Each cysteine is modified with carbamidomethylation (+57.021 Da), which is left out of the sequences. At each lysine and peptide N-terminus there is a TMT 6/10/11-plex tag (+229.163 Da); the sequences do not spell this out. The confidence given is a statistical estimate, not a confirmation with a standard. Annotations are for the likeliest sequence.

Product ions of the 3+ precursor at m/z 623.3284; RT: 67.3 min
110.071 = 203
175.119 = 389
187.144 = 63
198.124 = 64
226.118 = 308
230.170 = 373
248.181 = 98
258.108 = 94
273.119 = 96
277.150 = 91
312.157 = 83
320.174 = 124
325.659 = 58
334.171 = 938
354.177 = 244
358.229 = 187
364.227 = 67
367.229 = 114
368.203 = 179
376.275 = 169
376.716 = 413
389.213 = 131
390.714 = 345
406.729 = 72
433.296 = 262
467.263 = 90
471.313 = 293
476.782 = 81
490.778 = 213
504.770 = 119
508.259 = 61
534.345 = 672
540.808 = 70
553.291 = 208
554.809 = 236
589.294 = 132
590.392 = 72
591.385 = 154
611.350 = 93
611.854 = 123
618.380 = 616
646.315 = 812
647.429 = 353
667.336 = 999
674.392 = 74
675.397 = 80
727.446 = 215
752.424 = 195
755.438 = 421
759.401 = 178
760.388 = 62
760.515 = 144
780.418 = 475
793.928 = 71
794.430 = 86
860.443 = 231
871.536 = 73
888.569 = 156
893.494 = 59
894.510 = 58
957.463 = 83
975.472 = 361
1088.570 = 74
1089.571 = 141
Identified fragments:
175.12  y1 +R
389.21  y3 +VD
589.29  y5 +AE
646.32  y6 +G
759.40  y7 +L
860.44  y8 +T
975.47  y9 +D
1088.57  y10 +I
367.23  b1 +H
553.29  b3 +GE
277.15  b3++
667.34  b4 +N
334.17  b4++
780.42  b5 +I
390.71  b5++
893.49  b6 +I
504.77  b7++ +D
273.12  y2-NH3
957.46  y9-H2O
325.66  b4-NH3++
752.42  a5
258.11  int GAE
110.07  Imm-H
230.17  whole tag
Leading candidate: HGENIIDTLGAEVDR
Certainty: 99%
Chemical formula: C76[13C]4H131N22[15N]O28; Theoretical neutral mass: 1866.9638 Da; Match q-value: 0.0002; Neutral mass: 1866.963 Da; Order taken from the database: G2-E3, A11-E12, V13-D14

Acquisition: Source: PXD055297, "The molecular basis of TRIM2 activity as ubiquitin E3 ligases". Species listed for the study: Homo sapiens and Mus musculus. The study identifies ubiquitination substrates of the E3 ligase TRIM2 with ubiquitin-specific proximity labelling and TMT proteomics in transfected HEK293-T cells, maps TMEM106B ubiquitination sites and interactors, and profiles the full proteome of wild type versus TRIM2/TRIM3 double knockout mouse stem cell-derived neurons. Sample conditions: method: TMT isobaric labelling, high pH reversed-phase fractionation, nanoLC-MS/MS DDA; fraction: fraction 7. Protein cleavage by trypsin. Fragmentation mode: HCD.